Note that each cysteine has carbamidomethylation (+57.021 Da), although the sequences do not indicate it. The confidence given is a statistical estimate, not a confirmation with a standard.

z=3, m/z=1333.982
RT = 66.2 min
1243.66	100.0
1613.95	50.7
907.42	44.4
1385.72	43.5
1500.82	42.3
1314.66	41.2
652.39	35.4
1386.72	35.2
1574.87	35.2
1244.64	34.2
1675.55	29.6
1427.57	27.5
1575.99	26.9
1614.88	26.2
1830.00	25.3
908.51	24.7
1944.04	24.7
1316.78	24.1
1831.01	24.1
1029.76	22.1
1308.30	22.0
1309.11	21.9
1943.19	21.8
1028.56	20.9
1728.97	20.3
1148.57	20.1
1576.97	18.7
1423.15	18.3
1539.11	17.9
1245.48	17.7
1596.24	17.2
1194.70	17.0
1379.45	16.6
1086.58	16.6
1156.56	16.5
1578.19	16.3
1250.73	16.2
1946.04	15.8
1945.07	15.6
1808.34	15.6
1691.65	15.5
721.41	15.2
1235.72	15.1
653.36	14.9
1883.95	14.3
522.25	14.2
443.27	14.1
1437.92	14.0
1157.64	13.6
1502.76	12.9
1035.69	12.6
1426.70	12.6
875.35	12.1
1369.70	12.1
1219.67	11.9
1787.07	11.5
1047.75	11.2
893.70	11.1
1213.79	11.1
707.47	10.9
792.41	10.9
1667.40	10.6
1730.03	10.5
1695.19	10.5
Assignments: 652.39 (y6) | 1028.56 (y9 +NFD) | 1156.56 (y10 +Q) | 1243.66 (y11 +S) | 1314.66 (y12 +A) | 1385.72 (y13 +A) | 1500.82 (y14 +D) | 1613.95 (y15 +L) | 1728.97 (y16 +D) | 1830.00 (y17 +T) | 1213.79 (y23++) | 1426.70 (y27++) | 1808.34 (y34++) | 721.41 (b6) | 792.41 (b7 +A) | 907.42 (b8 +D) | 1035.69 (b9 +Q) | 1148.57 (b10 +L) | 1235.72 (b11 +S) | 1437.92 (b13 +TT) | 1574.87 (b14 +H) | 1250.73 (b23++) | 1308.30 (b24++ +D) | 1379.45 (b26++ +AA) | 1423.15 (b27++ +S) | 1029.76 (y19++ or b19++) | 1943.19 (y18 or b18) | 653.36 (y6 isotope) | 908.51 (b8 isotope) | 1157.64 (y10 isotope) | 1244.64 (y11 isotope) | 1386.72 (y13 isotope) | 1575.99 (b14 isotope) | 1614.88 (y15 isotope) | 1730.03 (y16 isotope) | 1831.01 (y17 isotope)
Leading candidate: KAWAYTADQLSTTHPISADITDLDAASQNFDGITYAK - 0.99
Elemental formula: C177H267N45O61
Intensity explained: 67%
Cleavages seen: 19 of 36
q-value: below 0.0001
Source protein: Aminopeptidase N (L860_00670, A0A9X5R3L7)
Location: 355-391
Species: Cutibacterium granulosum
Neutral mass: 3998.924 Da

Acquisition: Material from Cutibacterium granulosum DSM 20700 was analysed. Proteins were subjected to digestion with trypsin. The measurements used Orbitrap Fusion Lumos as the mass spectrometer and CID for fragmentation. Fragments were measured at unit resolution, so match them within 0.5 m/z.